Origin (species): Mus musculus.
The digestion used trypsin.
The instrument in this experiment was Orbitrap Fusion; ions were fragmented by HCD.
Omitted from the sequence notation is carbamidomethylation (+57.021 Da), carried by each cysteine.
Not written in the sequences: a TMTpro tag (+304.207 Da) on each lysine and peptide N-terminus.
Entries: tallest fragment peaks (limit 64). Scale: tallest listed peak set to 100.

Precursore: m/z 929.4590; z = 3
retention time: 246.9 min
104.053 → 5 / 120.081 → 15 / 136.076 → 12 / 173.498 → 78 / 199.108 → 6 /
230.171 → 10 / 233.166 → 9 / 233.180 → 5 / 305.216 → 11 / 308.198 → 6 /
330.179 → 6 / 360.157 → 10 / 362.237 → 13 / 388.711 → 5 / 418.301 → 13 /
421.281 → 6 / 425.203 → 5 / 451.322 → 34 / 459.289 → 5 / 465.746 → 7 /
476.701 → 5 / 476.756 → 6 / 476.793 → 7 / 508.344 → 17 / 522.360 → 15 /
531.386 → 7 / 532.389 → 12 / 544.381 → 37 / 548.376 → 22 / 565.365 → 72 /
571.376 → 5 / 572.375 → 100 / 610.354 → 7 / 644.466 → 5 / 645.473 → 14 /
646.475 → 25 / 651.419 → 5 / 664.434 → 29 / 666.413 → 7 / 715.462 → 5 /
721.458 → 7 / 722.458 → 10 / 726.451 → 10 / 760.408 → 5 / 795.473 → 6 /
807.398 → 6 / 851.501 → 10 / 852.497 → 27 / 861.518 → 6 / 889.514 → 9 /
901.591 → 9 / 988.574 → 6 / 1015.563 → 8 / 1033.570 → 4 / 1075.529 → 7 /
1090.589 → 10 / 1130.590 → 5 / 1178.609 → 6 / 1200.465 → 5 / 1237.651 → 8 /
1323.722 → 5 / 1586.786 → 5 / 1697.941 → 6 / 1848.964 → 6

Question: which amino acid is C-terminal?
That is lysine (K).

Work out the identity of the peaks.
104.053,M immonium
120.081,F immonium
136.076,Y immonium
305.216,cleaved tag
308.198,int PIP
362.237,b1
451.322,y1
459.289,b2
508.344,y2
544.381,a3
565.365,y3
572.375,b3
651.419,b4-H2O
664.434,y4
726.451,b5
795.473,y5
852.497,y6
861.518,a6
889.514,b6
1015.563,y7
1033.570,b8
1090.589,b9
1130.590,y8
1237.651,b10

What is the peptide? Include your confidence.
GPIPGYGSGFSSGGMDYGMVGGK
Assignment confidence: fairly confident
Also possible: none close
Apparently also in the isolation window: AAYPDLENPPLIVTPSQQPK [z=3] - y2 548.376, b3 610.354, y6 988.574, b8 1178.609, b13 1697.941